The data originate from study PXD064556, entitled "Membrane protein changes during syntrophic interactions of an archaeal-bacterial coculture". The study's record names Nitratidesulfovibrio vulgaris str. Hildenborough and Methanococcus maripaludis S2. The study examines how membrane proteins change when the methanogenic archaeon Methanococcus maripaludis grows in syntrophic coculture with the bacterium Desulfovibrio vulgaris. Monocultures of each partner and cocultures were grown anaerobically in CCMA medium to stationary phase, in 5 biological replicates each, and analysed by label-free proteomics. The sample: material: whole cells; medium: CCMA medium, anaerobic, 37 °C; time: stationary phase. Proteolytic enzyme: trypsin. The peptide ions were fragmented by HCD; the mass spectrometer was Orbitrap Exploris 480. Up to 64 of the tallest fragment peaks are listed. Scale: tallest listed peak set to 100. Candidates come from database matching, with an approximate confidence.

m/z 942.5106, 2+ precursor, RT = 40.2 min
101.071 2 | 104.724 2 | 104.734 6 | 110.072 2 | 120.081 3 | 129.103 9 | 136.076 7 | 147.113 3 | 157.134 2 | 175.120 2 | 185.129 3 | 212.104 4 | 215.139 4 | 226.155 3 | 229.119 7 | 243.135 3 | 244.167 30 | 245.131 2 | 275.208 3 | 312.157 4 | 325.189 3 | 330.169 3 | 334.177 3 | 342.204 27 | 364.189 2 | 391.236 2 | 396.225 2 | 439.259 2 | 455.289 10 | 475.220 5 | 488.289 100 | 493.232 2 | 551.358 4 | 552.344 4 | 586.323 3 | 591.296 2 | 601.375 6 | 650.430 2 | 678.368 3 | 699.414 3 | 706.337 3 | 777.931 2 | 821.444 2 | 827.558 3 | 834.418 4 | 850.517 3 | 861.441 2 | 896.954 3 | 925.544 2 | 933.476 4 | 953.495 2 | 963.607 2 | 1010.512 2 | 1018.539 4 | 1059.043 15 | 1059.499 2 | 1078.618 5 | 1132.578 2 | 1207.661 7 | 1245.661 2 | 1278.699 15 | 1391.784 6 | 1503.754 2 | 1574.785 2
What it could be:
  ELSYLAEDLAEVYIKK, probability 99%
Modified residues: none | Calculated mass: 1882.9928 Da | Mass error: +7.3 ppm | Explained intensity: 23% | Bonds covered: 10 of 15 | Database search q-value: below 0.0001 | From protein: Conserved hypothetical archaeal protein (MMP1721, Q6LWI8)
Interpreted peaks: y1-H2O at 129.103; imm Y at 136.076; y1 at 147.113; a2 at 215.139; b2 at 243.135; y2 at 275.208; b3-H2O at 312.157; b3 at 330.169; internal LSY at 364.189; b4-H2O at 475.220; b4 at 493.232; y4 at 551.358; y5 at 650.430; y13^2 at 777.931; y14^2 at 821.444; y9 at 1078.618; y10 at 1207.661; y11 at 1278.699; y12 at 1391.784
Likely interfering peptide: ALVM[+15.9949]KPIETQLDAQVPNLAFAEENIAIKDDLMGR (4+, m/z 943.25): y1 at 175.120; b2 at 185.129; y5 at 591.296; y7 at 834.418; y9 at 1018.539; y11 at 1245.661; y13 at 1503.754; y14 at 1574.785